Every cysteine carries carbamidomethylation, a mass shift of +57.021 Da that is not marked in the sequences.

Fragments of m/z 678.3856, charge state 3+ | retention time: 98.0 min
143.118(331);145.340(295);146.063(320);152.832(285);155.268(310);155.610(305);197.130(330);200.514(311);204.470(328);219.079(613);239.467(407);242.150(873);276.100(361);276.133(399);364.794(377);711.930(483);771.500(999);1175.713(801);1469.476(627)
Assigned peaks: 771.500 y7, 1175.713 y10 +LYQ, 219.079 b2 +MS, 276.100 b3 +G
Interpretation: MSGIQLEVLYQALLQAKK, probability 0.60; alternatively something unlisted, probability 0.40
Measured neutral mass: 2032.135 Da

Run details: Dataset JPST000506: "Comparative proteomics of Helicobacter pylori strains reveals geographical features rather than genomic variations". Recorded for this sample: organism: Helicobacter pylori. The digestion used trypsin.